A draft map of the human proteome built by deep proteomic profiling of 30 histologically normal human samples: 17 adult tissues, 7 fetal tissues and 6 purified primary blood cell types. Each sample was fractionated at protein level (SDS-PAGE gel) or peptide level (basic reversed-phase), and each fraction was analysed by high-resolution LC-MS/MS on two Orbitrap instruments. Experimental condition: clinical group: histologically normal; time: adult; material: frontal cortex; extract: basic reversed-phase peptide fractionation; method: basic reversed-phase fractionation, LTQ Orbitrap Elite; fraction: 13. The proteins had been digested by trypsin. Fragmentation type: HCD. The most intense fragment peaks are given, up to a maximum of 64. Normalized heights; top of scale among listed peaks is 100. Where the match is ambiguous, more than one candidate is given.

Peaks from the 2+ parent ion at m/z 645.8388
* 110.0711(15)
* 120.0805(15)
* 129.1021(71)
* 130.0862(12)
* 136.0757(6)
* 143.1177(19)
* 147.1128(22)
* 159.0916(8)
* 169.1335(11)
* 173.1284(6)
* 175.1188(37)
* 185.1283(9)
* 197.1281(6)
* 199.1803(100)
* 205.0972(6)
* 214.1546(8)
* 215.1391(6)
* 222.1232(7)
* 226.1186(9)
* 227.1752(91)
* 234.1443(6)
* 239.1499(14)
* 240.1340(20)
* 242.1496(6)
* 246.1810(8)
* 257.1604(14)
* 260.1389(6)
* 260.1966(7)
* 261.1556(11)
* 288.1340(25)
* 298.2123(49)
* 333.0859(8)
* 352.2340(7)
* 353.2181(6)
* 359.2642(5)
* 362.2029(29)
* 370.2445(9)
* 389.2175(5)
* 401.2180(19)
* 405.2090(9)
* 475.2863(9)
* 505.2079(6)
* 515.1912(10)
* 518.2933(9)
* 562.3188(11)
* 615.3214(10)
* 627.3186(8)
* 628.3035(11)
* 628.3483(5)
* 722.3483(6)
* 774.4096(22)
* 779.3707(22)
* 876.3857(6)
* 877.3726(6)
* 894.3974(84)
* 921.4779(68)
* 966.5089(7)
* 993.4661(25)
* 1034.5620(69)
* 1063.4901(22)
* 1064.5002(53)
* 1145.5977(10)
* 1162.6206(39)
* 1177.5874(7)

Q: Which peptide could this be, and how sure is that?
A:
  ILAVN[+0.9840]GC[+57.0215]SITNK (99%)

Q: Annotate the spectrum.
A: y1-18 (129.1021) | y1-17 (130.0862) | y1 (147.1128) | int(LA) (185.1283) | int(IT-18) (197.1281) | a2 (199.1803) | int(IT) (215.1391) | b2 (227.1752) | y2 (261.1556) | b3 (298.2123) | int(N[+0.9840]GC[+57.0215]) (333.0859) | y3 (362.2029) | y4 (475.2863) | y5 (562.3188) | y6 (722.3483) | y7 (779.3707) | y8-18 (876.3857) | y8-17 (877.3726) | y8 (894.3974) | y9 (993.4661) | y10 (1064.5002) | y11 (1177.5874)

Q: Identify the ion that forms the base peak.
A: m/z 199.1803: a2, the first 2 residues (IL), charge 1+, minus CO.

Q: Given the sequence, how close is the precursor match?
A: m/z (calc) = 645.8397; error = -1.5 ppm.

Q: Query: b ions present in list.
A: b2 and b3.